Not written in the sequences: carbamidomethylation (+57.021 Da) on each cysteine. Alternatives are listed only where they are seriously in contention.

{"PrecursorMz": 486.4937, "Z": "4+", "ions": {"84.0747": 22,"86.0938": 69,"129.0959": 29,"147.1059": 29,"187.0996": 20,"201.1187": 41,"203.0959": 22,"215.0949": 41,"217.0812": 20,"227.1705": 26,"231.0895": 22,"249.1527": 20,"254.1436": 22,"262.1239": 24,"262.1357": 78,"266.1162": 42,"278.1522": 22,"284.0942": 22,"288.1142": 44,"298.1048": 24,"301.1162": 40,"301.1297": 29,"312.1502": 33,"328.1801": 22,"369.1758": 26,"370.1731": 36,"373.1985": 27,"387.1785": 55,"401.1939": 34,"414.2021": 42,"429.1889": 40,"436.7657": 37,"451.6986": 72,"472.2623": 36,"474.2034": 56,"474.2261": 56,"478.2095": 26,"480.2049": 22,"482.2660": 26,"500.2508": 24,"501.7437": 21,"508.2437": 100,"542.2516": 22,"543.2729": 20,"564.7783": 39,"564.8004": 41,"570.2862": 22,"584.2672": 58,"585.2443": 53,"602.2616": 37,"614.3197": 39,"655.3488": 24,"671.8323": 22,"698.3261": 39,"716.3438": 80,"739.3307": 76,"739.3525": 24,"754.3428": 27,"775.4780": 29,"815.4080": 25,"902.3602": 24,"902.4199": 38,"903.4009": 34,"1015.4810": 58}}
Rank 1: VTEGLTDVILYHQPDDK
Confidence in the match: near certain, 99%
Formula: C86H135N21O30
Theoretical neutral mass: 1941.9684 Da
Precursor mass error: -11.7 ppm
Backbone bonds with an ion: 8 of 16
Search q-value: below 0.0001
Identified fragments:
y2 262.1357
y4 474.2261
y6 739.3307
y6++ 370.1731
y7++ 451.6986
y8 1015.4810
y8++ 508.2437
y9++ 564.7783
y10++ 614.3197
y11++ 671.8323
b7 716.3438
b8 815.4080
y5-H2O 584.2672
y5-NH3 585.2443
b3-H2O 312.1502
b4-H2O 369.1758
b5-H2O 482.2660
b7-H2O 698.3261
internal-TD 217.0812
internal-YH 301.1297
internal-YHQ 429.1889
imm L/I 86.0938

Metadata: Taxon: Homo sapiens. Experimental condition: strain: induced pluripotent stem cell line 606A1, passage 46; material: cell lysate. The digestion used trypsin. Mass spectrometer used: TripleTOF 5600.